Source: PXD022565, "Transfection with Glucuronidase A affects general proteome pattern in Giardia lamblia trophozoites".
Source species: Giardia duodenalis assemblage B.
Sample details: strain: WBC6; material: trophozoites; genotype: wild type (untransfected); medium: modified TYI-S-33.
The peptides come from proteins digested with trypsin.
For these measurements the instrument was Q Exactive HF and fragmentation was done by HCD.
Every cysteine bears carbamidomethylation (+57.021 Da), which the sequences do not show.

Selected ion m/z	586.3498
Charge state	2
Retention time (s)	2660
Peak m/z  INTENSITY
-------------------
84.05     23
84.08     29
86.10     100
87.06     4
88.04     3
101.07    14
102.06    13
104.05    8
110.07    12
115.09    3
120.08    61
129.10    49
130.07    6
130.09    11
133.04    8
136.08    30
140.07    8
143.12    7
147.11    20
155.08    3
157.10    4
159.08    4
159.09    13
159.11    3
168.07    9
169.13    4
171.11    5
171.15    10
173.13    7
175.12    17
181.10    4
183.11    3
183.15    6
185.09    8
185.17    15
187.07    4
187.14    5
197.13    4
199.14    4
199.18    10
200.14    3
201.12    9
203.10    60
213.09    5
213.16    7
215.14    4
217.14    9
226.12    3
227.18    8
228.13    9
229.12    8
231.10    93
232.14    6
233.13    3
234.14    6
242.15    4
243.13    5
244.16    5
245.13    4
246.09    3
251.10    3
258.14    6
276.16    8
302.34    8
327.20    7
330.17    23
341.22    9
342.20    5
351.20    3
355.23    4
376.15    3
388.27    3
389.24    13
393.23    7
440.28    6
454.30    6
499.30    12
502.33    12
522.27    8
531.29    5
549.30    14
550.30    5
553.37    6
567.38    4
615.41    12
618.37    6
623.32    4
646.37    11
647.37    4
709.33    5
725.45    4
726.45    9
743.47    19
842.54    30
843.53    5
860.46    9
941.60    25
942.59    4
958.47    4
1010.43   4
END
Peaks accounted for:
147.11: y1 +K
276.16: y2 +E
389.24: y3 +L
502.33: y4 +L
615.41: y5 +L
743.47: y6 +Q
842.54: y7 +V
941.60: y8 +V
231.10: b2 +TE
330.17: b3 +V
129.10: y1-H2O
130.09: y1-NH3
258.14: y2-H2O
725.45: y6-H2O
726.45: y6-NH3
213.09: b2-H2O
203.10: a2
327.20: internal VVQ
341.22: internal VQL
355.23: internal QLL
440.28: internal VVQL
454.30: internal VQLL
84.05: imm. E-H2O
84.08: imm. K-NH3
86.10: imm. L/I
101.07: imm. Q
102.06: imm. E
Peptide: TEVVQLLLEK (prob. 99%)
Modifications: none | Chemical formula: C53H94N12O17 | Calculated monoisotopic mass: 1170.6860 Da | Precursor error: -0.8 ppm | Backbone bonds with an ion: 8 of 9 | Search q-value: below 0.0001 | Order not shown by the fragments: T1-E2